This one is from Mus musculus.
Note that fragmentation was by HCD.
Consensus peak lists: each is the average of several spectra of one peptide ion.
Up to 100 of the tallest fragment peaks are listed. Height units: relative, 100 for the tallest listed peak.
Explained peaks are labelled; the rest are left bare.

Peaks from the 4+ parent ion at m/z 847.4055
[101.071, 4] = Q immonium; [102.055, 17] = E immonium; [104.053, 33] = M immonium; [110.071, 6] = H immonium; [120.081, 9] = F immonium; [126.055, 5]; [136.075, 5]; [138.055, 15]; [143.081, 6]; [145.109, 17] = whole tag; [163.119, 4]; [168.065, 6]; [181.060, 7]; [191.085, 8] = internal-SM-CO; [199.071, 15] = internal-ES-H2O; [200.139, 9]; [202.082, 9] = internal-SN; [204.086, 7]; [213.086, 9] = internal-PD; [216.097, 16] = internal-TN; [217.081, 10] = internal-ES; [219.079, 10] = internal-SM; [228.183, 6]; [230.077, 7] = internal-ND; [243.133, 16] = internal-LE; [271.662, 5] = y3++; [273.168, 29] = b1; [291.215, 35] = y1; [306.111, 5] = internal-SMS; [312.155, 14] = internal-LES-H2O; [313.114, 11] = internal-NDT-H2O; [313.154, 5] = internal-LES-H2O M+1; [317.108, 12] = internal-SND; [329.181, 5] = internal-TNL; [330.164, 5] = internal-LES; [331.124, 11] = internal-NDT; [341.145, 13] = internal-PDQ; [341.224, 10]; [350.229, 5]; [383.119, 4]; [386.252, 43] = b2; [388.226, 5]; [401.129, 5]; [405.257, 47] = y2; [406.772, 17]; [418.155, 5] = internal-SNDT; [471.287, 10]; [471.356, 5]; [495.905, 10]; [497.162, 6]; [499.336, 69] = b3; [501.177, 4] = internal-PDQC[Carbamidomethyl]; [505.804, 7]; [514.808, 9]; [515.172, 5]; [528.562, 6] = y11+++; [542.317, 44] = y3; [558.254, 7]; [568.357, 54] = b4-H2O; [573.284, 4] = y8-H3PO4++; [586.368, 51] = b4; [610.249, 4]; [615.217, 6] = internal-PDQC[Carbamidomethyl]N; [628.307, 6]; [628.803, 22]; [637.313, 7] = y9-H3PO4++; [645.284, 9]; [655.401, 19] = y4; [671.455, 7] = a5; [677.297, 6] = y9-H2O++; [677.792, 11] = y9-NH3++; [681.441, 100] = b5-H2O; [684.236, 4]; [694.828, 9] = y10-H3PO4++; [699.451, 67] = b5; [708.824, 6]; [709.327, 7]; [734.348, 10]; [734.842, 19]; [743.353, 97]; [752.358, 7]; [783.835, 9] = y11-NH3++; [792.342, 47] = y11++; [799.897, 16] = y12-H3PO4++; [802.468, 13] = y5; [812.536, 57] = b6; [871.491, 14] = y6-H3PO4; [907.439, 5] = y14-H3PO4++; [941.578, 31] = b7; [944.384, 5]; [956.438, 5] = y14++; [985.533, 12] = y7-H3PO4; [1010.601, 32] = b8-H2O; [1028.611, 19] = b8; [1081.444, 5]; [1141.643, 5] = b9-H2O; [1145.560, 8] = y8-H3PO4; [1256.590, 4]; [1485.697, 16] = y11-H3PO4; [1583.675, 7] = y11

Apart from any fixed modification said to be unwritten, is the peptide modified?
Yes; an iTRAQ 4-plex tag on the N-terminus, carbamidomethylation on C19, phosphorylation on S21 and an iTRAQ 4-plex tag on K26.

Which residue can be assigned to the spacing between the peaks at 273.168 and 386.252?
The peaks are 113.084 apart, matching leucine or isoleucine (L/I) with residue mass 113.084.

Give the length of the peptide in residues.
The peptide is 26 residues long.

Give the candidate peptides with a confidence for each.
[iTRAQ4plex]-QIISILESMSNDTNLPDQC[Carbamidomethyl]NS[Phospho]FLHNK[iTRAQ4plex]
Probability correct: 0.99

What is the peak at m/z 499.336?
Ion: b3. m/z: 499.336. Corresponds to the first 3 residues (QII), charge 1+.

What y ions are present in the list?
y1, y2, y3, y4, y5, y11 and y14.